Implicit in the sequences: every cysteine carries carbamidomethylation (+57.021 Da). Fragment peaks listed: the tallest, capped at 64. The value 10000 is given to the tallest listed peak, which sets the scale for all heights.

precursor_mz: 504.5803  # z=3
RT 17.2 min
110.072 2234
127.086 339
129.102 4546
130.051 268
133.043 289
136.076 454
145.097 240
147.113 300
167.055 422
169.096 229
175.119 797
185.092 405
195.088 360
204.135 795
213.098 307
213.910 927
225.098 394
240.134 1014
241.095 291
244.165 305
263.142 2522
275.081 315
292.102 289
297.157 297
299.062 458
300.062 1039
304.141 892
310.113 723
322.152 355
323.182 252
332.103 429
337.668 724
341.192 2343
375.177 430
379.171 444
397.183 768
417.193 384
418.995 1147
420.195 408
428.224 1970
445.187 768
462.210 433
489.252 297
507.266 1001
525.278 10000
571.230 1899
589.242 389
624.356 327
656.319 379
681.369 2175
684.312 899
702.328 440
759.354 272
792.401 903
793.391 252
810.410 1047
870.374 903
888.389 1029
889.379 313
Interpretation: EKGGCGLEGVPSHGK
Match probability: 0.99
PTMs: only the fixed ones; Elemental formula: C62H102N20O22S; Mass error: -0.5 ppm; Share of listed intensity explained: 75%; Organism: Dreissena polymorpha; Residues the ladder does not order: E1-G6
Matched peaks: 147.113 [y1], 204.135 [y2], 341.192 [y3], 428.224 [y4], 525.278 [y5], 263.142 [y5 2+], 681.369 [y7], 810.410 [y8], 589.242 [b6], 702.328 [b7], 888.389 [b9], 129.102 [y1-H2O], 323.182 [y3-H2O], 507.266 [y5-H2O], 792.401 [y8-H2O], 793.391 [y8-NH3], 240.134 [b2-H2O], 297.157 [b3-H2O], 571.230 [b6-H2O], 684.312 [b7-H2O], 870.374 [b9-H2O], 185.092 [int(PS)], 195.088 [int(HG)], 225.098 [int(SH)], 275.081 [int(GGC)], 304.141 [int(PSH-H2O)], 322.152 [int(PSH)], 332.103 [int(GGCG)], 379.171 [int(PSHG)], 110.072 [imm. H], 133.043 [imm. C(cam)]

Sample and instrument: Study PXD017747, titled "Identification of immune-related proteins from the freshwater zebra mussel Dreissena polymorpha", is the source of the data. The sample derives from Dreissena polymorpha. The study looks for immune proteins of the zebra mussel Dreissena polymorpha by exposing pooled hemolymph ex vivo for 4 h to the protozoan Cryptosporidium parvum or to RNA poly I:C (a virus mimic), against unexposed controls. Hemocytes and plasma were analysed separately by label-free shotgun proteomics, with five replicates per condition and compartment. Hemolymph centrifuged into hemocytes (Tri-reagent extraction) and plasma (acetone precipitation); short SDS-PAGE migration, single band, trypsin digestion; nanoLC C18 90 min gradient, Q Exactive HF data-dependent Top20, spectral counting. The peptides come from proteins digested with trypsin. Data acquired on Q Exactive HF.